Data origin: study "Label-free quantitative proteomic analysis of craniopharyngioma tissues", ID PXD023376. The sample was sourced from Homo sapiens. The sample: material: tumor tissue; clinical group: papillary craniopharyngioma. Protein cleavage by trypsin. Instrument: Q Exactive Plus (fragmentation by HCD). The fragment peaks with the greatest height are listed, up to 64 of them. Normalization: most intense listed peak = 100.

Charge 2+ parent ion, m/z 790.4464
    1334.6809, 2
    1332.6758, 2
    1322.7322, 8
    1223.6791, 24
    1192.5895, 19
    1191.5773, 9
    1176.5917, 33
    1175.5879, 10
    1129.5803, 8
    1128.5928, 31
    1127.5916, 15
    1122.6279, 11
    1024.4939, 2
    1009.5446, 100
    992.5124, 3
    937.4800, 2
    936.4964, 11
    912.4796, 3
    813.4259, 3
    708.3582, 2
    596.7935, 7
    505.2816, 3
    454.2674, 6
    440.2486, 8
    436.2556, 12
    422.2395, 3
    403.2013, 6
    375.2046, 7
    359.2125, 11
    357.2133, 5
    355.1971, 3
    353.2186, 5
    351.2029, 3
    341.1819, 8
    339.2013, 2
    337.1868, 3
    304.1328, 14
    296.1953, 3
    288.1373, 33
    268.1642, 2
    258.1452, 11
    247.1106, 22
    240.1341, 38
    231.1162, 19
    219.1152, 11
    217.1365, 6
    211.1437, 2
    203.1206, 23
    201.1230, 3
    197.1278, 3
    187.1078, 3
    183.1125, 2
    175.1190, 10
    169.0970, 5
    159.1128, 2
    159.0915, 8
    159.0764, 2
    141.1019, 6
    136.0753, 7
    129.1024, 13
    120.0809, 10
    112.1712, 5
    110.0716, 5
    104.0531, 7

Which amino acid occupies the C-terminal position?
Arginine, R.

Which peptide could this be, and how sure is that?
ASVVTLPVYLNFTR
Match confidence: almost certain

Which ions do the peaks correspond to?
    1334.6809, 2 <n/a>
    1332.6758, 2 <n/a>
    1322.7322, 8 <n/a>
    1223.6791, 24 <y10>
    1192.5895, 19 <n/a>
    1191.5773, 9 <n/a>
    1176.5917, 33 <n/a>
    1175.5879, 10 <n/a>
    1129.5803, 8 <n/a>
    1128.5928, 31 <n/a>
    1127.5916, 15 <n/a>
    1122.6279, 11 <y9>
    1024.4939, 2 <n/a>
    1009.5446, 100 <y8>
    992.5124, 3 <y8-NH3>
    937.4800, 2 <n/a>
    936.4964, 11 <n/a>
    912.4796, 3 <n/a>
    813.4259, 3 <y6>
    708.3582, 2 <n/a>
    596.7935, 7 <n/a>
    505.2816, 3 <y8++>
    454.2674, 6 <n/a>
    440.2486, 8 <b5-H2O>
    436.2556, 12 <n/a>
    422.2395, 3 <n/a>
    403.2013, 6 <n/a>
    375.2046, 7 <internal-LNF>
    359.2125, 11 <n/a>
    357.2133, 5 <b4>
    355.1971, 3 <n/a>
    353.2186, 5 <n/a>
    351.2029, 3 <n/a>
    341.1819, 8 <n/a>
    339.2013, 2 <b4-H2O>
    337.1868, 3 <n/a>
    304.1328, 14 <n/a>
    296.1953, 3 <n/a>
    288.1373, 33 <n/a>
    268.1642, 2 <n/a>
    258.1452, 11 <b3>
    247.1106, 22 <n/a>
    240.1341, 38 <b3-H2O>
    231.1162, 19 <n/a>
    219.1152, 11 <n/a>
    217.1365, 6 <n/a>
    211.1437, 2 <n/a>
    203.1206, 23 <n/a>
    201.1230, 3 <n/a>
    197.1278, 3 <n/a>
    187.1078, 3 <n/a>
    183.1125, 2 <n/a>
    175.1190, 10 <y1>
    169.0970, 5 <n/a>
    159.1128, 2 <n/a>
    159.0915, 8 <n/a>
    159.0764, 2 <b2>
    141.1019, 6 <n/a>
    136.0753, 7 <imm Y>
    129.1024, 13 <n/a>
    120.0809, 10 <imm F>
    112.1712, 5 <n/a>
    110.0716, 5 <n/a>
    104.0531, 7 <n/a>
Another precursor seems to contribute: M(+15.99)VGVPAALDMMLTGR/2 at m/z 789.39, with 247.1106 b2, 304.1328 b3, 403.2013 b4, 708.3582 y6, 1175.5879 y11